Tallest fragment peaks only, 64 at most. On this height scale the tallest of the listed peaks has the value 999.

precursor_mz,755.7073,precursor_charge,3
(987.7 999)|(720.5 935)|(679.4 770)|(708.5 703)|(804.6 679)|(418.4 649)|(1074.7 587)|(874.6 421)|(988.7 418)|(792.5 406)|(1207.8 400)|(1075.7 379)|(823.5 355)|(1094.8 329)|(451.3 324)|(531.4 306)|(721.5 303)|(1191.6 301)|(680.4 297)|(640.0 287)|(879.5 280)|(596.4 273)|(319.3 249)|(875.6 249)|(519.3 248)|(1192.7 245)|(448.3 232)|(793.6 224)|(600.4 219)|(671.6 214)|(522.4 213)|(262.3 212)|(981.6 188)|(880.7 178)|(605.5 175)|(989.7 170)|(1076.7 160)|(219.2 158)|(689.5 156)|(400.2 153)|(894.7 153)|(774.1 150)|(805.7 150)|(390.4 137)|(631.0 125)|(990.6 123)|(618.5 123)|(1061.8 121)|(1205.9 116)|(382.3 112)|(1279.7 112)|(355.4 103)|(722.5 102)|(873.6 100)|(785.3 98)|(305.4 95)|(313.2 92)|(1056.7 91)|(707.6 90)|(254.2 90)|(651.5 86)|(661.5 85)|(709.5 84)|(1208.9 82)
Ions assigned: 262.3: y2, 319.3: y3, 448.3: y4, 519.3: y5, 679.4: y6, 792.5: y7, 879.5: y8, 1094.8: y10, 1191.6: y11, 596.4: y11^2, 640.0: y12^2, 605.5: b3, 720.5: b4, 987.7: b7, 1074.7: b8, 631.0: y12-H2O^2, 1056.7: b8-H2O, 680.4: y6 13C, 721.5: b4 13C, 793.6: y7 13C, 988.7: b7 13C, 1075.7: b8 13C, 1192.7: y11 13C
Top hit: [iTRAQ8plex]-TAQDPGISPSQSLC[Carbamidomethyl]AEGSR [0.99]
PTMs: an iTRAQ 8-plex tag on the N-terminus and carbamidomethylation on C14
Theoretical neutral mass: 2264.1010 Da
Error: -0.4 ppm
Measured neutral mass: 2264.100 Da
Order taken from the database: T1-Q3, P5-I7, S10-Q11, S18-R19

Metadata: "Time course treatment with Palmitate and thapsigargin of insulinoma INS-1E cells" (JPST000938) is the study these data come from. The sample was obtained from Rattus rattus. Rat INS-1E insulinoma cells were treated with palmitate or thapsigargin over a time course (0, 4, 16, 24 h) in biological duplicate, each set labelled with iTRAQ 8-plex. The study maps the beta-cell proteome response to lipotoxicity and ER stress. Experimental condition: material: INS-1E insulinoma cells; strain: INS-1E. Digestion protease: trypsin. Instrument: LTQ Orbitrap Velos (fragmentation by CID). MS2 resolution: low (0.5 m/z tolerance).